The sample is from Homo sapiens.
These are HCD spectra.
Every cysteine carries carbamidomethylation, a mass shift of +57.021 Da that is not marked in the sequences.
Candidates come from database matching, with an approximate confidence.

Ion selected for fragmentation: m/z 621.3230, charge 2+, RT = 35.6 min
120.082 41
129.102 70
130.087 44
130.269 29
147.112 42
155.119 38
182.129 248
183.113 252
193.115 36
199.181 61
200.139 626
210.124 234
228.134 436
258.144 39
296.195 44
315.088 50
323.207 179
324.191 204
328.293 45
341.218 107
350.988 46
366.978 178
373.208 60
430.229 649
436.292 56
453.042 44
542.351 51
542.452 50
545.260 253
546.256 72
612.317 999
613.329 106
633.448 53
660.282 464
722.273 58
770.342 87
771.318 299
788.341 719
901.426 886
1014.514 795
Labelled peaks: 147.112 y1 +K, 373.208 y3 +PE, 430.229 y4 +G, 545.260 y5 +D, 660.282 y6 +D, 788.341 y7 +Q, 901.426 y8 +I, 1014.514 y9 +I, 228.134 b2 +QV, 341.218 b3 +I, 129.102 y1-H2O, 130.087 y1-NH3, 258.144 y2-H2O, 771.318 y7-NH3, 210.124 b2-H2O, 323.207 b3-H2O, 324.191 b3-NH3, 436.292 b4-H2O, 200.139 a2, 612.317 p-H2O 2+
Best hit: QVIIQDDGPEK - confident
Elemental formula: C53H88N14O20
Explained intensity: 82%
Cleavages seen: 8 of 10
Source protein: Protein POF1B (POF1B, Q8WVV4)
Location: 241-251
Order not shown by the fragments: Q1-V2, P9-E10